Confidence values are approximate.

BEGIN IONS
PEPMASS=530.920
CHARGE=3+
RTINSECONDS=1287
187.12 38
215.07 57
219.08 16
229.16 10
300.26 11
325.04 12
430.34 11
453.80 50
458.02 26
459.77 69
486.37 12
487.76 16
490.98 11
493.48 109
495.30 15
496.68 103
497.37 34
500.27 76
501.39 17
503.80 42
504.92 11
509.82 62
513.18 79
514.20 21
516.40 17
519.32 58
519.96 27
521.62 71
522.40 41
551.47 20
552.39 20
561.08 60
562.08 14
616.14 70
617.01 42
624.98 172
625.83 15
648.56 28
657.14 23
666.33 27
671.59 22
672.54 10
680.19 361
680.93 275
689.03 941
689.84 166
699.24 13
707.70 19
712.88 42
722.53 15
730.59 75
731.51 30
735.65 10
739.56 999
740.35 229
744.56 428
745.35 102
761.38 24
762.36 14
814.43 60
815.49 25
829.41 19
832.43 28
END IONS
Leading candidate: ITQQQYYDEM(ox)KK, almost certain, 99%
Modified residues: oxidation on M10 | Theoretical neutral mass: 1589.7396 Da | Neutral mass: 1589.738 Da
Labelled peaks:
739.56: y11²⁺
689.03: y10²⁺
624.98: y9²⁺
493.48: y11³⁺
496.68: y7²⁺
215.07: b2
187.12: a2
666.33: y5

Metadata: enzyme=trypsin. Recorded with CID fragmentation (instrument: LTQ Orbitrap Velos). The fragment scans are low resolution (about ±0.5 m/z).